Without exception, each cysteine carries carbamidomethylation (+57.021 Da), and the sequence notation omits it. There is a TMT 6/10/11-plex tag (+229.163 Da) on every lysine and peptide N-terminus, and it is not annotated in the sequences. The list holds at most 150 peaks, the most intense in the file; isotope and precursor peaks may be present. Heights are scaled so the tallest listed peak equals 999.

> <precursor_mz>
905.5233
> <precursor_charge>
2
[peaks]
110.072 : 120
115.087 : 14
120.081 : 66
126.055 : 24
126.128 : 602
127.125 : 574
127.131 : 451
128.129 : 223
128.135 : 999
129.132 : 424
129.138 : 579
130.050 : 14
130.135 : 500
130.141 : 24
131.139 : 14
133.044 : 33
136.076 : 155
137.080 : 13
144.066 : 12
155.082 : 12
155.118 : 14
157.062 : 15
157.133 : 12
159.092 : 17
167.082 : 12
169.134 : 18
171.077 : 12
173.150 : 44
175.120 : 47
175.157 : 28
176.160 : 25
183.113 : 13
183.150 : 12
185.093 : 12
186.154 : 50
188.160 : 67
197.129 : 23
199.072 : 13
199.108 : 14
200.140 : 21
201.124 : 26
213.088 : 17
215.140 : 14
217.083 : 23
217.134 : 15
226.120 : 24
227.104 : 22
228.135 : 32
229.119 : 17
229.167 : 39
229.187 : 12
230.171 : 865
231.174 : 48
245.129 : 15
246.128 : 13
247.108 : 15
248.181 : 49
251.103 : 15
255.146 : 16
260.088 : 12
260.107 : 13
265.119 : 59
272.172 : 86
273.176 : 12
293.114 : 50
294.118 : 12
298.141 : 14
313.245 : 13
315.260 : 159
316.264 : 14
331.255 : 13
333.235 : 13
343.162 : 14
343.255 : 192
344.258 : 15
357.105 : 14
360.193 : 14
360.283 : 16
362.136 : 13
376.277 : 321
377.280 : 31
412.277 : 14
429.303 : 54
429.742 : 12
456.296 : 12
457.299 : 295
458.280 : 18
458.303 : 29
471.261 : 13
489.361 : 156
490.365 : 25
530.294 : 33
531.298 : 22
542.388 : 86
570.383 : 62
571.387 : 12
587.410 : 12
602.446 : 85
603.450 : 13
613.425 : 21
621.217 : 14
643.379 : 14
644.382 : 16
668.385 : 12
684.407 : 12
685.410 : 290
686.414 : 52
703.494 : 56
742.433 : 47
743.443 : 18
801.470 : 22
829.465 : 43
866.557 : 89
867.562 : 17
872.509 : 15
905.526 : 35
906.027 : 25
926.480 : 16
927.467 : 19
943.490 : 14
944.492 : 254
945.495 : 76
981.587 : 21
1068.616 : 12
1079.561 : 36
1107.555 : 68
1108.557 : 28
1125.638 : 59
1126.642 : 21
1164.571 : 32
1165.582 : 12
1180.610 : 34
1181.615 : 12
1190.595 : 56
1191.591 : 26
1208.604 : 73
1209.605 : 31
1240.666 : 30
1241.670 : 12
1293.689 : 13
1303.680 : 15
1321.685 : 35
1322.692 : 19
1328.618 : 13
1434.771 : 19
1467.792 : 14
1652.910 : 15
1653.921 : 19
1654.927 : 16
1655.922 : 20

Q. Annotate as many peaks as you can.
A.
* 126.128 = reporter
* 127.125 = reporter
* 127.131 = reporter
* 128.129 = reporter
* 128.135 = reporter
* 129.132 = reporter
* 129.138 = reporter
* 130.135 = reporter
* 130.141 = reporter
* 131.139 = reporter
* 136.076 = imm Y
* 137.080 = imm Y 13C
* 197.129 = internal TL-H2O
* 200.140 = internal NL-CO
* 201.124 = internal LD-CO
* 215.140 = internal TL
* 228.135 = internal NL
* 229.119 = internal LD
* 230.171 = whole tag
* 231.174 = whole tag 13C
* 247.108 = internal YT-H2O
* 260.088 = internal DGS
* 265.119 = internal YT
* 315.260 = a1
* 316.264 = a1 13C
* 343.162 = internal NLD
* 343.255 = b1
* 344.258 = b1 13C
* 376.277 = y1
* 377.280 = y1 13C
* 429.303 = a2
* 457.299 = b2
* 458.303 = b2 13C
* 489.361 = y2
* 490.365 = y2 13C
* 542.388 = a3
* 570.383 = b3
* 571.387 = b3 13C
* 602.446 = y3
* 603.450 = y3 13C
* 668.385 = b4-NH3
* 685.410 = b4
* 686.414 = b4 13C
* 703.494 = y4
* 742.433 = b5
* 743.443 = b5 13C
* 801.470 = a6
* 829.465 = b6
* 866.557 = y5
* 867.562 = y5 13C
* 905.526 = prec++
* 906.027 = prec++ 13C
* 926.480 = b7-H2O
* 927.467 = b7-NH3
* 944.492 = b7
* 945.495 = b7 13C
* 981.587 = y6
* 1068.616 = y7
* 1079.561 = a8
* 1107.555 = b8
* 1108.557 = b8 13C
* 1125.638 = y8
* 1126.642 = y8 13C
* 1180.610 = a9
* 1181.615 = a9 13C
* 1190.595 = b9-H2O
* 1191.591 = b9-H2O 13C
* 1208.604 = b9
* 1209.605 = b9 13C
* 1240.666 = y9
* 1241.670 = y9 13C
* 1293.689 = a10
* 1303.680 = b10-H2O
* 1321.685 = b10
* 1322.692 = b10 13C
* 1434.771 = b11
* 1467.792 = y11

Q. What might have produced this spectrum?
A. LNLDGSN(deam)YTLLK
Est. probability: 99%